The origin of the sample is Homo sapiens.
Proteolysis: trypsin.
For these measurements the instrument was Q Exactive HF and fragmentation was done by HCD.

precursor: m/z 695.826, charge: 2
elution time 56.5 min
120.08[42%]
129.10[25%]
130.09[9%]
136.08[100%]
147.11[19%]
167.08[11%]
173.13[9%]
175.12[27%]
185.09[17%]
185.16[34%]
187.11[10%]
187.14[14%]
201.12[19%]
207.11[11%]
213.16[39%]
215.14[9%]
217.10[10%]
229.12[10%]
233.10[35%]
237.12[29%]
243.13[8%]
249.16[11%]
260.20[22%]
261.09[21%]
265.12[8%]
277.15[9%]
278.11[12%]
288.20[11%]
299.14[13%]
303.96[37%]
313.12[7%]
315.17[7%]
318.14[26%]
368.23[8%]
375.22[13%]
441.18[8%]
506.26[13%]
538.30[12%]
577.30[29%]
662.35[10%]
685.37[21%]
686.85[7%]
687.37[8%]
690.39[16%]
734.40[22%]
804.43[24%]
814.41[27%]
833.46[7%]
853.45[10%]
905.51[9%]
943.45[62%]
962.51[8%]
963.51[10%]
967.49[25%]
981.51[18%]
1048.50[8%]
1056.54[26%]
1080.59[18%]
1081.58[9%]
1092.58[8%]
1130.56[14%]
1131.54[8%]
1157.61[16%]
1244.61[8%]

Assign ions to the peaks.
147.11 [y1+ +K]; 260.20 [y2+ +L]; 375.22 [y3+ +D]; 506.26 [y4+ +M]; 577.30 [y5+ +A]; 690.39 [y6+ +I]; 804.43 [y7+ +N]; 967.49 [y8+ +Y]; 1130.56 [y9+ +Y]; 261.09 [b2+ +EM]; 129.10 [y1-H2O+]; 130.09 [y1-NH3+]; 233.10 [a2+]; 441.18 [internal YYN]; 136.08 [imm Y]

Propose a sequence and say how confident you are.
EMYYNIAMDLK
Assignment confidence: very high
Probable co-eluting peptide: FSTIEEFSYIR (2+), giving 175.12 [y1+]; 288.20 [y2+]; 538.30 [y4+]; 685.37 [y5+]; 814.41 [y6+]; 943.45 [y7+]; 1056.54 [y8+]; 1244.61 [y10+]